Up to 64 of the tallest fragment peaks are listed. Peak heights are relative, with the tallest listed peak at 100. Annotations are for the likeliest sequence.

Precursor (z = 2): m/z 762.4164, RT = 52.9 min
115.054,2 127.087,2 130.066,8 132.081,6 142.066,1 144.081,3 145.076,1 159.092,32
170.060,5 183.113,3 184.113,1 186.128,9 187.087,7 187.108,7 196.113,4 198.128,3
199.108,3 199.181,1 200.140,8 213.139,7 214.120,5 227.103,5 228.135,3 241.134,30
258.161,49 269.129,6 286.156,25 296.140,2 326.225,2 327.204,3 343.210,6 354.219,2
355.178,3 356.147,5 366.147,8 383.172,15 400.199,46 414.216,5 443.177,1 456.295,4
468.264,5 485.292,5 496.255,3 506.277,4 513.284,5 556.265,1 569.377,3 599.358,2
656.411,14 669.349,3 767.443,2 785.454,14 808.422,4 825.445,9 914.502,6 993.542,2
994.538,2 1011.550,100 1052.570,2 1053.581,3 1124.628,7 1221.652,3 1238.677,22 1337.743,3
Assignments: [(187.11, "y2"), (343.21, "y3"), (456.30, "y4"), (569.38, "y5"), (656.41, "y6"), (785.45, "y7"), (914.50, "y8"), (1011.55, "y9"), (506.28, "y9(2+)"), (1124.63, "y10"), (1238.68, "y11"), (286.16, "b2"), (400.20, "b3"), (513.28, "b4"), (767.44, "y7-18"), (993.54, "y9-18"), (1221.65, "y11-17"), (383.17, "b3-17"), (496.26, "b4-17"), (258.16, "a2"), (485.29, "a4"), (199.11, "internal PE-28"), (200.14, "internal NL-28"), (214.12, "internal VN"), (227.10, "internal PE"), (228.14, "internal NL"), (327.20, "internal VNL"), (356.15, "internal PEE"), (443.18, "internal PEES"), (556.27, "internal PEESL"), (669.35, "internal PEESLL"), (159.09, "imm W"), (994.54, "y9-18 iso1")]
Match: WVNLPEESLLRPA
Probability correct: 99%
Chemical formula: C70H110N18O20
Monoisotopic mass: 1522.8144 Da
Mass error: +2.5 ppm
Explained intensity: 74%
Bond coverage: 10 of 12
Protein: Beta-1,4-glucuronyltransferase 1 (B4GAT1, O43505)
Organism: Homo sapiens
Measured neutral mass: 1522.818 Da
Order not shown by the fragments: W1-V2, P12-A13

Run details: The sample comes from Homo sapiens. MS/MS fragmentation: HCD.